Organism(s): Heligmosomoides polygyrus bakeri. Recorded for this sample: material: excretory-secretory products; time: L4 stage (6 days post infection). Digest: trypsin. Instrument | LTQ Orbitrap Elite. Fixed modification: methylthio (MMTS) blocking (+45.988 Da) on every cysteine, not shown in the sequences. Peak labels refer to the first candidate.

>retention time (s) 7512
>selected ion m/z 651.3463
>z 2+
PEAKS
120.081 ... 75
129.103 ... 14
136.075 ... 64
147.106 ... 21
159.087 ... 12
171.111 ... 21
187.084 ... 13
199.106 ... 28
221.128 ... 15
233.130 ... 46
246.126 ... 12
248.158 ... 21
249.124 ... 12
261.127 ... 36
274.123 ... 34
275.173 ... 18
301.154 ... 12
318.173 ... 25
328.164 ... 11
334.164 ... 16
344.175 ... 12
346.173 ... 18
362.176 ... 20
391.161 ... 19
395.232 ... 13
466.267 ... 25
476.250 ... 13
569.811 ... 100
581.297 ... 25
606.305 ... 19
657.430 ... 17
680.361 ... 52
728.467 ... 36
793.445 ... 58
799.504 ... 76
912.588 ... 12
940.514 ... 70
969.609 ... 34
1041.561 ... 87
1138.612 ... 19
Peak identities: 569.81 y_10 2+ | 1041.56 y_9 | 120.08 Imm-F | 940.51 y_8 | 136.08 Imm-Y | 793.45 y_7 | 680.36 y_6 | 233.13 a_2 | 261.13 b_2 | 199.11 internal PT | 581.30 y_5 | 466.27 y_4 | 248.16 y_2 | 171.11 internal PT-CO | 1138.61 y_10 | 221.13 internal TF-CO | 129.10 y_1-H2O | 395.23 y_3 | 249.12 internal TF
Leading candidate: YPTFIVDAFTK
Confidence in the match: 0.90
Modifications: none; Mass error: +5.9 ppm; Intensity explained: 64%; Protein's organism: Heligmosomoides polygyrus; Order not shown by the fragments: T10-K11